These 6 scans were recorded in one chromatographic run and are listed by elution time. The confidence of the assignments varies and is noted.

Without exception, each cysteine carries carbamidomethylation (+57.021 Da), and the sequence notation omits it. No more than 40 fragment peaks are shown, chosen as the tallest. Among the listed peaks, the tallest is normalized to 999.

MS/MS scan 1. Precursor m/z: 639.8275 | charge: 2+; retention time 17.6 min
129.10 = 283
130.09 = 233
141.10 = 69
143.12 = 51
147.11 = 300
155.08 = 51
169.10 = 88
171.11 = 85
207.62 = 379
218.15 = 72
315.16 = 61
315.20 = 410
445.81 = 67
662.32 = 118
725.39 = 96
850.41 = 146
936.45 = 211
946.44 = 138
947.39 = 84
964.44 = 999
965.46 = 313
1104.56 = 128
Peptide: [+42.0106]-ARYGATSTNPAK [90%]
Formula: C54H87N17O19
Calculated mass: 1277.6364 Da
Observed mass: 1277.640 Da
Order not fixed by the main ion series: A1-T6, S7-T8
Fragment assignments: 147.11 y1, 218.15 y2, 315.20 y3, 662.32 b6, 850.41 b8, 964.44 b9, 129.10 y1-H2O, 130.09 y1-NH3, 946.44 b9-H2O, 936.45 a9, 141.10 internal-PA-CO, 169.10 internal-PA

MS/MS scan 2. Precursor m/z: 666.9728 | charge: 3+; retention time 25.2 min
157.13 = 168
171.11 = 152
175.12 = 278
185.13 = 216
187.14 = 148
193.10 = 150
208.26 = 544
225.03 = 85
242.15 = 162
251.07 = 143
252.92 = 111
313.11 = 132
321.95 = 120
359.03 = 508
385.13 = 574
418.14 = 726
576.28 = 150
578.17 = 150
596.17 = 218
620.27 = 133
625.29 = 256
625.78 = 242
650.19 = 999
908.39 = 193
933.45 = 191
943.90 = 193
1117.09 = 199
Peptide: IAGYVMDNRSGGSDASQDR [90%]
Formula: C79H127N27O32S
Calculated mass: 1997.8861 Da
From protein: [PIN+] prion protein RNQ1 (RNQ1, P25367)
Observed mass: 1997.897 Da
Order not fixed by the main ion series: I1-A2, Y4-D7, N8-D14, A15-D18
Fragment assignments: 175.12 y1, 576.28 y5, 625.29 y12++, 185.13 b2, 242.15 b3, 157.13 a2

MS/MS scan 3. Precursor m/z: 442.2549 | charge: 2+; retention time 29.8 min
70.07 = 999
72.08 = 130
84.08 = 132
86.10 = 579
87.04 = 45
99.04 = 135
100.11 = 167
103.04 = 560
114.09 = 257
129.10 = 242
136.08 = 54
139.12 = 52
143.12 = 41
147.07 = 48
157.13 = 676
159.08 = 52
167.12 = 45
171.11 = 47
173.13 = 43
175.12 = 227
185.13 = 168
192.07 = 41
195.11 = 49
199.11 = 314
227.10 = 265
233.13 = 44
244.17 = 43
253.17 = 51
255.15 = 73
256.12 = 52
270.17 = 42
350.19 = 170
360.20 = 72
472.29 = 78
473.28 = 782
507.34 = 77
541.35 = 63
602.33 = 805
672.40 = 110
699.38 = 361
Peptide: AIPELNAR [98%]
Formula: C38H66N12O12
Calculated mass: 882.4923 Da
From protein: Guanylate kinase (GUK1, P15454)
Observed mass: 882.495 Da
Order not fixed by the main ion series: A1-I2, N6-A7
Fragment assignments: 175.12 y1, 360.20 y3, 473.28 y4, 602.33 y5, 699.38 y6, 350.19 y6++, 185.13 b2, 167.12 b2-H2O, 157.13 a2, 199.11 internal-PE-CO, 227.10 internal-PE, 70.07 imm(P), 86.10 imm(L/I)

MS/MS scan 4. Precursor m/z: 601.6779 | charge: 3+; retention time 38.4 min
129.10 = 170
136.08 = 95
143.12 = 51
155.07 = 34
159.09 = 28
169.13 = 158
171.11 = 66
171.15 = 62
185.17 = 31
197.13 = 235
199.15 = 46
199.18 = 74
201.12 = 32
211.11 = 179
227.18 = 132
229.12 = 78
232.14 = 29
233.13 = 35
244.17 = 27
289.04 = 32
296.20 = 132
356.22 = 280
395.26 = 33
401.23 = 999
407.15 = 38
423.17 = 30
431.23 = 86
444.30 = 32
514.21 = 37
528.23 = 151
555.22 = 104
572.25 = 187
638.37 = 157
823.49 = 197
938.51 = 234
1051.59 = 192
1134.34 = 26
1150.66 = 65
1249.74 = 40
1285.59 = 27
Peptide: [+42.0106]-SVEPVVVIDGKGHLVGR [99%]
Formula: C80H135N23O24
Calculated mass: 1802.0050 Da
From protein: Large ribosomal subunit protein uL13A (RPL16A, P26784)
Observed mass: 1802.012 Da
Order not fixed by the main ion series: S1-V2, E3-V5, G10-K11, G12-H13, L14-V15, G16-R17
Fragment assignments: 232.14 y2, 444.30 y4, 638.37 y6, 823.49 y8, 938.51 y9, 1051.59 y10, 1150.66 y11, 1249.74 y12, 229.12 b2, 211.11 b2-H2O, 201.12 a2, 296.20 internal-PVV, 395.26 internal-PVVV

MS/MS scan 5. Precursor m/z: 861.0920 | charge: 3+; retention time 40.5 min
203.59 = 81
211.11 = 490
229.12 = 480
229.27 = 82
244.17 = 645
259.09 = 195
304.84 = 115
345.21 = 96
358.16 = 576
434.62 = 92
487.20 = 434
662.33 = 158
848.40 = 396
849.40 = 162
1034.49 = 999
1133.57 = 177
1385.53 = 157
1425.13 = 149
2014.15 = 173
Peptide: [+42.0106]-SVEEVSKKFEENVSVDDTTATPK [90%]
Formula: C110H177N27O44
Calculated mass: 2580.2443 Da
From protein: Eukaryotic translation initiation factor 4E (CDC33, P07260)
Observed mass: 2580.254 Da
Order not fixed by the main ion series: S1-V2, V5-N12, S14-V15, D16-A20, P22-K23
Fragment assignments: 244.17 y2, 345.21 y3, 848.40 y8, 1034.49 y10, 1133.57 y11, 229.12 b2, 358.16 b3, 487.20 b4, 211.11 b2-H2O, 259.09 internal-EE

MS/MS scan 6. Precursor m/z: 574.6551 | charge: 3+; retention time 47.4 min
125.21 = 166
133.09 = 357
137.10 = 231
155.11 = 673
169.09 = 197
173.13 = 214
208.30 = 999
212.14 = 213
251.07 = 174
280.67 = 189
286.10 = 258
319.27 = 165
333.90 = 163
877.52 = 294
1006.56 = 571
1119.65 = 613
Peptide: LSSESVIEQIVKYAR [60%]
Observed mass: 1720.943 Da
Fragment assignments: 877.52 y7, 1006.56 y8, 1119.65 y9, 173.13 a2

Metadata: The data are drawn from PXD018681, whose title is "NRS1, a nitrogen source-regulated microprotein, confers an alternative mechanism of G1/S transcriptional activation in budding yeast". The analysed material came from Saccharomyces cerevisiae. The sample: strain: S288C (BY4741); material: cells; extract: anti-MYC immunoprecipitate. Protease for the digest: trypsin. Data acquired on Q Exactive HF.